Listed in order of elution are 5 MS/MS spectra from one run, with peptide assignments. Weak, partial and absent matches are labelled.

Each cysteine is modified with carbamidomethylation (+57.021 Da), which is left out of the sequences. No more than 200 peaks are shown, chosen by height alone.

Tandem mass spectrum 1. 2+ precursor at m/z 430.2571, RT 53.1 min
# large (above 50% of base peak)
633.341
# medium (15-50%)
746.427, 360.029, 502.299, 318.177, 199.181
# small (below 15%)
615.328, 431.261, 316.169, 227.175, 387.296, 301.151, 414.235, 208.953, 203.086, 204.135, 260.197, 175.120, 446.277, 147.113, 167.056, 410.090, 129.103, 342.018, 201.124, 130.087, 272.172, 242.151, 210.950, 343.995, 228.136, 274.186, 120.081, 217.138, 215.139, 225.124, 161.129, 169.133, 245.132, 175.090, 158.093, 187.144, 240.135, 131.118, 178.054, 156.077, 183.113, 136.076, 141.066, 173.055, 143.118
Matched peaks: 147.113 = y1 +K; 204.135 = y2 +G; 318.177 = y3 +N; 502.299 = y5 +AI; 633.341 = y6 +M; 746.427 = y7 +L; 227.175 = b2 +IL; 129.103 = y1-H2O; 130.087 = y1-NH3; 301.151 = y3-NH3; 414.235 = y4-NH3; 199.181 = a2; 175.090 = int MA-CO; 203.086 = int MA; 217.138 = int LM-CO; 228.136 = int IN; 245.132 = int LM; 316.169 = int LMA
Match: ILMAINGK
Probability correct: 99%
Modifications: none; Calculated monoisotopic mass: 858.4997 Da; Backbone bonds with an ion: 6 of 7; Taxon: Homo sapiens

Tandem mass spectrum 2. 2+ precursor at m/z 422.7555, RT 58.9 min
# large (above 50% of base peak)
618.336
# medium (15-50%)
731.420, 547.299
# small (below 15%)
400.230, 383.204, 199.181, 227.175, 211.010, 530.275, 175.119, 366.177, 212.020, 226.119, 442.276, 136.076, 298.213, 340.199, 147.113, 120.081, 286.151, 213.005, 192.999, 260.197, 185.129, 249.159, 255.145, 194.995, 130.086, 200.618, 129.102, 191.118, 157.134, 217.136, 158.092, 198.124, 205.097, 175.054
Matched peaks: 175.119 = y1 +R; 400.230 = y3 +PQ; 547.299 = y4 +F; 618.336 = y5 +A; 731.420 = y6 +L; 227.175 = b2 +IL; 298.213 = b3 +A; 158.092 = y1-NH3; 286.151 = y2-NH3; 383.204 = y3-NH3; 530.275 = y4-NH3; 199.181 = a2; 157.134 = int LA-CO; 185.129 = int LA; 198.124 = int PQ-CO; 226.119 = int PQ; 120.081 = imm. F
Match: ILAFPQR
Probability correct: 99%
Modifications: none; Calculated monoisotopic mass: 843.4967 Da; Backbone bonds with an ion: 5 of 6; Taxon: Homo sapiens

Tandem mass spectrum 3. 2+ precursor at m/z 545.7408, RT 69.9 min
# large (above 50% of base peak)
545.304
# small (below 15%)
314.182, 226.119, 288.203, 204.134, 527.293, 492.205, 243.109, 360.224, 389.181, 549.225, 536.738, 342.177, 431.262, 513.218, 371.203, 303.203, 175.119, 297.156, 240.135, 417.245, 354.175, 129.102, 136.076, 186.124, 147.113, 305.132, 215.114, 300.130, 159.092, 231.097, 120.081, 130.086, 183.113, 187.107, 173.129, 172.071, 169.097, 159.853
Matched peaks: none made
Match: unidentified

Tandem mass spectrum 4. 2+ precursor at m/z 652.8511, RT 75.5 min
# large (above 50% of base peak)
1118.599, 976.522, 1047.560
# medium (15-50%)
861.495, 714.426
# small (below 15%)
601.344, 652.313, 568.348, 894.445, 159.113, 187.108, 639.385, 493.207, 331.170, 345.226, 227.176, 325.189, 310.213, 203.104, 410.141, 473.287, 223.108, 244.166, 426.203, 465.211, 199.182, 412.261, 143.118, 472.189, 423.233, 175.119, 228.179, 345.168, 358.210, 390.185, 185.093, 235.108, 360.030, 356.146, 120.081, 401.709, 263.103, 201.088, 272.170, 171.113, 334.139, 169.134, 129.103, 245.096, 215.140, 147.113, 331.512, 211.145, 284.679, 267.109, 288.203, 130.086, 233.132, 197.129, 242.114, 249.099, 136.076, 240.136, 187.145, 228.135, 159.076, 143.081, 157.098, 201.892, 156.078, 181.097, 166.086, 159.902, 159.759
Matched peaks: 175.119 = y1 +R; 288.203 = y2 +I; 345.226 = y3 +G; 473.287 = y4 +Q; 601.344 = y5 +Q; 714.426 = y6 +I; 861.495 = y7 +F; 976.522 = y8 +D; 1047.560 = y9 +A; 1118.599 = y10 +A; 187.108 = b2 +SV; 240.136 = b3-H2O; 426.203 = b5-H2O; 159.113 = a2; 143.081 = int AA; 143.118 = int VA-CO; 171.113 = int VA; 235.108 = int DF-CO; 263.103 = int DF; 334.139 = int ADF; 120.081 = imm. F
Match: SVAADFIQQGIR
Probability correct: 99%
Modifications: none; Calculated monoisotopic mass: 1303.6884 Da; Backbone bonds with an ion: 10 of 11; Taxon: Homo sapiens

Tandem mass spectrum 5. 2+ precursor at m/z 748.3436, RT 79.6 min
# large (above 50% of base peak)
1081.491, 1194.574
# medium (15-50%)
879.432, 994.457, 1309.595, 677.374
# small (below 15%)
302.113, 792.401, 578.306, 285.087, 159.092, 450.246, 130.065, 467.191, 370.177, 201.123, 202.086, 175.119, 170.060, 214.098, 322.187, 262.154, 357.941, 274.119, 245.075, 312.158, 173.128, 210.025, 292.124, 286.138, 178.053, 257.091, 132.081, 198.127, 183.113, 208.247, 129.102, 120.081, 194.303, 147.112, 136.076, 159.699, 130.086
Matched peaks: 175.119 = y1 +R; 322.187 = y2 +F; 450.246 = y3 +Q; 578.306 = y4 +Q; 677.374 = y5 +V; 792.401 = y6 +D; 879.432 = y7 +S; 994.457 = y8 +D; 1081.491 = y9 +S; 1194.574 = y10 +I; 1309.595 = y11 +D; 302.113 = b2 +WD; 274.119 = a2; 173.128 = int IS-CO; 183.113 = int IS-H2O; 201.123 = int IS; 120.081 = imm. F; 159.092 = imm. W
Match: WDISDSDVQQFR
Probability correct: 99%
Modifications: none; Calculated monoisotopic mass: 1494.6739 Da; Backbone bonds with an ion: 11 of 11; Taxon: Homo sapiens

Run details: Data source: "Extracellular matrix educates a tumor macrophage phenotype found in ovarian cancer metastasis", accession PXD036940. Species sampled: Homo sapiens. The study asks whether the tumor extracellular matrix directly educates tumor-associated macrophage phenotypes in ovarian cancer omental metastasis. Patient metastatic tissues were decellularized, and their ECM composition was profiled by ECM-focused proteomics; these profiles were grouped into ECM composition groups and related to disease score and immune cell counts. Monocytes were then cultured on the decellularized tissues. Enzyme: trypsin. Instrument | Q Exactive.